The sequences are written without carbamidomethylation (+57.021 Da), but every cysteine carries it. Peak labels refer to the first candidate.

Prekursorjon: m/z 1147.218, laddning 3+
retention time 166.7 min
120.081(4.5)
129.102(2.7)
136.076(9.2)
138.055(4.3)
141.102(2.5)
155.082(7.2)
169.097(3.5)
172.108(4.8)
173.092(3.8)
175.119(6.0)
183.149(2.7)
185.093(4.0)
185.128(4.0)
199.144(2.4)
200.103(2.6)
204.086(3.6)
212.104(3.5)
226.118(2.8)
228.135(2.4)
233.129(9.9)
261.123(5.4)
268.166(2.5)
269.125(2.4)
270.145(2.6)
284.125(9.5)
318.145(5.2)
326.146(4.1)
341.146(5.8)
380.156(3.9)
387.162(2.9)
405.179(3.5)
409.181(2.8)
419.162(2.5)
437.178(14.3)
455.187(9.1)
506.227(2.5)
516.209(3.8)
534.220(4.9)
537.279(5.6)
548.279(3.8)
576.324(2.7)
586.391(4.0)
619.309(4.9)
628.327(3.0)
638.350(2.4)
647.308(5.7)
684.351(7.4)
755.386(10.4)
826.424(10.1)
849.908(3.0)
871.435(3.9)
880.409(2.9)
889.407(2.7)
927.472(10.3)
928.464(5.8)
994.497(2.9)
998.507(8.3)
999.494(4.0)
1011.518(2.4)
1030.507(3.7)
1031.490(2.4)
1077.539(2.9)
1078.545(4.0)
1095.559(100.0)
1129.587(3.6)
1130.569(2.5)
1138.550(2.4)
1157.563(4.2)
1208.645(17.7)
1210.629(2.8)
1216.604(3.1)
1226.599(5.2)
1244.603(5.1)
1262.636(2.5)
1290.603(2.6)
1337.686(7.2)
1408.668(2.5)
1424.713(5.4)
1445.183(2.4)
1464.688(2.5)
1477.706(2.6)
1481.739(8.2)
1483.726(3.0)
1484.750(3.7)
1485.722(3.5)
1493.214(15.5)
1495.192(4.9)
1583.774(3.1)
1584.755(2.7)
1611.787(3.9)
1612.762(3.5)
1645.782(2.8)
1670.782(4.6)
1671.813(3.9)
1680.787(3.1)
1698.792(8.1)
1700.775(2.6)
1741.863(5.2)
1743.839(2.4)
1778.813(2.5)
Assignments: 120.081 is Imm-F; 136.076 is Imm-Y; 141.102 is internal-AP-CO; 155.082 is internal-GP; 169.097 is internal-AP; 173.092 is internal-AT; 175.119 is y1; 185.093 is internal-SP; 212.104 is internal-GGP; 233.129 is internal-PY-CO; 261.123 is internal-PY; 269.125 is b4; 270.145 is internal-PAT; 284.125 is internal-PGE; 318.145 is internal-PYG; 326.146 is b5; 341.146 is internal-GPGE; 405.179 is internal-GYSP; 437.178 is b6-H2O; 455.187 is b6; 534.220 is internal-PYGSE; 537.279 is y5; 548.279 is y11²⁺; 576.324 is internal-PGPPRA; 647.308 is internal-PYGSEL; 684.351 is y6; 755.386 is y7; 826.424 is y8; 849.908 is b18²⁺; 871.435 is y17²⁺; 927.472 is y9; 998.507 is y10; 1030.507 is b12; 1077.539 is y11-H2O; 1078.545 is y11-NH3; 1095.559 is y11; 1208.645 is y12; 1337.686 is y13; 1424.713 is y14; 1481.739 is y15; 1493.214 is y29²⁺; 1680.787 is b18-H2O; 1698.792 is b18; 1741.863 is y17; 1778.813 is b19-NH3
Likeliest peptide: GGGPGEPGPPRAPYTGYSPYGSELPATAAFSAFGR
Confidence in the match: 0.99
Modifications: none
Monoisotopic mass: 3438.6269 Da
Source protein: Endoribonuclease ZC3H12A (ZC3H12A, Q5D1E8)
Organism: Homo sapiens
Observed mass: 3438.632 Da
Residues the ladder does not order: G1-P4, P7-A12, P13-S18, P19-Y20, S31-G34

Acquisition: The specimen is from Homo sapiens. Experimental condition: material: breast tumour tissue (FFPE) spiked with super-SILAC mix. Digestion of the proteins employed trypsin. Spectra were acquired by HCD fragmentation.